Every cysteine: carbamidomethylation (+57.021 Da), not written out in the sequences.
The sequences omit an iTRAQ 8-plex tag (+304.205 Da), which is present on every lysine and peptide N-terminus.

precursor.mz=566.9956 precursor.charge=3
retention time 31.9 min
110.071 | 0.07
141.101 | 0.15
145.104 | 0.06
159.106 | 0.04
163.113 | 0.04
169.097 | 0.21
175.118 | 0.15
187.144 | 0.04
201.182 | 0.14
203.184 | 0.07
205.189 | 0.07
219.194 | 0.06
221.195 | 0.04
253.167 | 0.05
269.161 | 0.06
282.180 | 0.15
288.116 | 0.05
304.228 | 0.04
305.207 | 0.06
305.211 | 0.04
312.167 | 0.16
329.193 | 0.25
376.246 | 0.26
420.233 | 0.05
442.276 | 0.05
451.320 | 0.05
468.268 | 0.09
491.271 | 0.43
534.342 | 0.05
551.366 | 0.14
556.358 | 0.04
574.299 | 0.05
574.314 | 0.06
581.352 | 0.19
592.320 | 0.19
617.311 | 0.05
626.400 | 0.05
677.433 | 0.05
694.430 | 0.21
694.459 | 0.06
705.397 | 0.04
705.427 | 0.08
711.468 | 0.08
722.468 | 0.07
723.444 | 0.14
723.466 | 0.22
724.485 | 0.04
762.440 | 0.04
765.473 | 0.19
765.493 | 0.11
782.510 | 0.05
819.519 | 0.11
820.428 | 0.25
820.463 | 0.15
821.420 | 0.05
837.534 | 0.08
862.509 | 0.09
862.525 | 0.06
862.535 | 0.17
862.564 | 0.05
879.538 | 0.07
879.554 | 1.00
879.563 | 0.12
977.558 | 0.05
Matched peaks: y1 at 175.118 | y3 at 329.193 | y6 at 711.468 | y7 at 782.510 | y8 at 879.554 | b1 at 376.246 | b2 at 491.271 | b3 at 592.320 | b4 at 705.397 | b5 at 820.428 | y3-NH3 at 312.167 | y4-NH3 at 468.268 | y5-NH3 at 581.352 | y6-NH3 at 694.430 | y7-NH3 at 765.473 | y8-NH3 at 862.525 | y9-NH3 at 977.558 | b3-H2O at 574.314 | internal PA-CO at 141.101 | internal PA at 169.097 | internal PAL at 282.180 | internal PALLR at 551.366 | cleaved tag at 305.211
What it could be:
  ADTLDPALLRPGR (99%)
Modifications: only the fixed ones; Precursor mass error: -4.8 ppm; Matched intensity: 60%; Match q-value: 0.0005; Protein match: AAA+ ATPase domain-containing protein (PSMC4, A0ABI8AID0); Protein positions: 346-358; Species: Felis catus; Observed mass: 1697.965 Da; Order not shown by the fragments: L8-R10, P11-G12

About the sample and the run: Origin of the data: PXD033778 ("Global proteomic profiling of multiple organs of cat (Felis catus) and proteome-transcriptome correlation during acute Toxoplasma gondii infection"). The sample originates from Felis catus. The sample: time: 7 days post-infection. The sample was digested using trypsin. Which instrument? TripleTOF 5600.